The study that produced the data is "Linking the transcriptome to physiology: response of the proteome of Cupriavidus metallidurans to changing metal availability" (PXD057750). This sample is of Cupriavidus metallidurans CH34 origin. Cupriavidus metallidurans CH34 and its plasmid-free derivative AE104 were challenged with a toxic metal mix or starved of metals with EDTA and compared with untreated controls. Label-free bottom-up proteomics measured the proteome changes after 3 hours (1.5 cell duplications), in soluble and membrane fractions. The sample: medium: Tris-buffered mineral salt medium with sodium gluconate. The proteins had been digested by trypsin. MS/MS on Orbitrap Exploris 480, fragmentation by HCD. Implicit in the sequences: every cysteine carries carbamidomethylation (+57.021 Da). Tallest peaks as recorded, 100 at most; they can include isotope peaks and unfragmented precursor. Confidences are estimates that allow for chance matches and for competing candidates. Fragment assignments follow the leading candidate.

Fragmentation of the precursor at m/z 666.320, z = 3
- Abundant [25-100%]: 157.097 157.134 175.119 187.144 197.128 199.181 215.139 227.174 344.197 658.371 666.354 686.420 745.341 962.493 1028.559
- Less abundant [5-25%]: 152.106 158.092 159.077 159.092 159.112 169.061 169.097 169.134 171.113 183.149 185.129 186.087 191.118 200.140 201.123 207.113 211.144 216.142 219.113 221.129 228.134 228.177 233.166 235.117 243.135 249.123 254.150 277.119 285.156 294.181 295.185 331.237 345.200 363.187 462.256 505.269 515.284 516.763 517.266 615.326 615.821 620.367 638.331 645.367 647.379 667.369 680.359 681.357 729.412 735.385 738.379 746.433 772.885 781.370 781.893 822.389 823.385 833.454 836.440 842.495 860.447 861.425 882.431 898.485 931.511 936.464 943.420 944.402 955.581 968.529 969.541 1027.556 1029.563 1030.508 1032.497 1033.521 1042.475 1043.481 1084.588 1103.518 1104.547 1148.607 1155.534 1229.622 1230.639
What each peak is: y3+ 331.237; y6+ 645.367; y8+ 860.447; b2+ 157.097; b3+ 285.156; y10-CH4SO+ 1103.518
First choice: GVQGVEFICM[Oxidation]NTDAQALK
Probability correct: 0.90
Mods: oxidation on M10
Share of listed intensity explained: 5%
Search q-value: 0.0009
Protein: Cell division protein FtsZ (ftsZ, Q1LIN1)
Species: Cupriavidus metallidurans
Observed mass: 1995.938 Da
Residues whose order the peaks leave open: G1-V2, G4-M10, N11-T12, D13-Q15, A16-K18
Looks chimeric with: KIEYIVLDDATDTTTAVK (3+), giving y6+ 620.367; b5+ 647.379; y7+ 735.385; y8+ 836.440